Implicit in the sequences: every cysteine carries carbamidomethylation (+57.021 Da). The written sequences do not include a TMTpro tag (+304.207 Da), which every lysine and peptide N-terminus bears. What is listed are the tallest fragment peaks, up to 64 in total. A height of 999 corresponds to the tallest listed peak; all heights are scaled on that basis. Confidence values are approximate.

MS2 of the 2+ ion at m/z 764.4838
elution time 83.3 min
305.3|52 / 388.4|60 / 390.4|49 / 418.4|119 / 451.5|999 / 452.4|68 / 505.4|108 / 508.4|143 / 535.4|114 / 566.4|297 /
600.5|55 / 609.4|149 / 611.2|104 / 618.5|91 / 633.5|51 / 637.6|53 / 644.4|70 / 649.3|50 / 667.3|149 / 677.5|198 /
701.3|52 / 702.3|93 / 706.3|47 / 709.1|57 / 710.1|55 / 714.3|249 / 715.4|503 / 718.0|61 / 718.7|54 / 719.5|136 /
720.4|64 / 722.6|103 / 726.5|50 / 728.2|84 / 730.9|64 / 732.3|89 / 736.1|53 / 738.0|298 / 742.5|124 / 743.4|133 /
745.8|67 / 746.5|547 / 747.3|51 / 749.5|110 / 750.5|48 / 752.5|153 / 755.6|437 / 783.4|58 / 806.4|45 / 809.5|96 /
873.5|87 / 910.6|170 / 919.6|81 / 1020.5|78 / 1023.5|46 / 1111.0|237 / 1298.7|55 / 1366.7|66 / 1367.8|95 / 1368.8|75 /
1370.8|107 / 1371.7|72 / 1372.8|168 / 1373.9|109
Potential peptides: {"LSITSLTGK": "99%"}
Modifications: only the fixed ones | Formula: C56[13C]14H124N12[15N]4O20 | Calculated mass: 1526.9529 Da | Precursor mass error: +0.1 ppm | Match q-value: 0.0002 | Taxon: Homo sapiens
Ions assigned:
* 451.5 = y1+
* 755.6 = precursor-H2O++
* 910.6 = y6+
* 609.4 = y3+
* 508.4 = y2+
* 719.5 = b4+
* 418.4 = b1+
* 505.4 = b2+
* 722.6 = y4+
* 809.5 = y5+
* 618.5 = b3+
* 919.6 = b6+
* 1020.5 = b7+
* 452.4 = y1+ iso1
* 720.4 = b4+ iso1
* 600.5 = b3-H2O+
* 390.4 = a1+

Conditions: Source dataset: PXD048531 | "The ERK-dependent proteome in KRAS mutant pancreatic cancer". The material is from Homo sapiens. Experimental condition: material: cultured cells; health: pancreatic ductal adenocarcinoma (KRAS mutant); extract: total peptides (global proteome); multiplexed conditions: SCH772984 1 uM vs vehicle (DMSO), 1 h and 24 h; fraction: 8. The enzyme used for digestion was trypsin. Mass spectrometer Orbitrap Fusion Lumos, fragmentation CID. Low-resolution MS/MS; allow 0.5 m/z on fragment masses.